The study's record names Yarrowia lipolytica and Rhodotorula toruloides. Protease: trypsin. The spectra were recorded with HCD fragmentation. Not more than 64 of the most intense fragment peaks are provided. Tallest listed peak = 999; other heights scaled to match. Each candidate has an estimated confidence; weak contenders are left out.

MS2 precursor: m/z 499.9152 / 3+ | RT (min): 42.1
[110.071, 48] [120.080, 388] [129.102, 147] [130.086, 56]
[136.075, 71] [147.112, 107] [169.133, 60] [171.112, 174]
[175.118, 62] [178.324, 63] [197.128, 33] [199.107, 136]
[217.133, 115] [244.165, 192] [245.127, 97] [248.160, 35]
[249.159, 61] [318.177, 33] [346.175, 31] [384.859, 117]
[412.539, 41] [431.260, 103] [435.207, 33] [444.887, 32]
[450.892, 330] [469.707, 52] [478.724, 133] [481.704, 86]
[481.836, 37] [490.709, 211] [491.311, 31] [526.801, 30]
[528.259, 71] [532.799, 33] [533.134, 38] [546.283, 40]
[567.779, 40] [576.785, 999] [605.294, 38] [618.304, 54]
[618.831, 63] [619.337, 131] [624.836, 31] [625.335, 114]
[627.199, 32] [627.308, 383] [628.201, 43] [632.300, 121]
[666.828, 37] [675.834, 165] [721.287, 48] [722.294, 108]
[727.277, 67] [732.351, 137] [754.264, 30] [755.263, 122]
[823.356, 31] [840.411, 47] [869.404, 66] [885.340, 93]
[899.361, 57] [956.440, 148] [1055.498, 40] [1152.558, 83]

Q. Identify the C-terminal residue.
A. Residue: lysine (K).

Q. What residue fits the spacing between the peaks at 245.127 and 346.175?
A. They sit 101.048 apart, and that matches threonine (T) (residue mass 101.048).

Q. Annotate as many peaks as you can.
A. y1 +K 147.112, y3 +GN 318.177, y4 +L 431.260, y5 +D 546.283, y7 +GE 732.351, y8 +H 869.404, y8 2+ 435.207, y9 +S 956.440, y9 2+ 478.724, y10 +V 1055.498, y10 2+ 528.259, y11 +P 1152.558, y11 2+ 576.785, y11 3+ 384.859, y12 2+ +T 627.308, y13 2+ +P 675.834, y13 3+ 450.892, b2 +FP 245.127, b3 +T 346.175, y1-H2O 129.102, y1-NH3 130.086, y11-H2O 2+ 567.779, y12-H2O 2+ 618.304, y13-H2O 2+ 666.828, a2 217.133, int(PV-CO) 169.133, int(LG) 171.112, int(PV) 197.128, int(PT) 199.107, imm H 110.071, imm F 120.080

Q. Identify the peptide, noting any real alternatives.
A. FPTPVSHGEDLGNK
P(correct): 0.99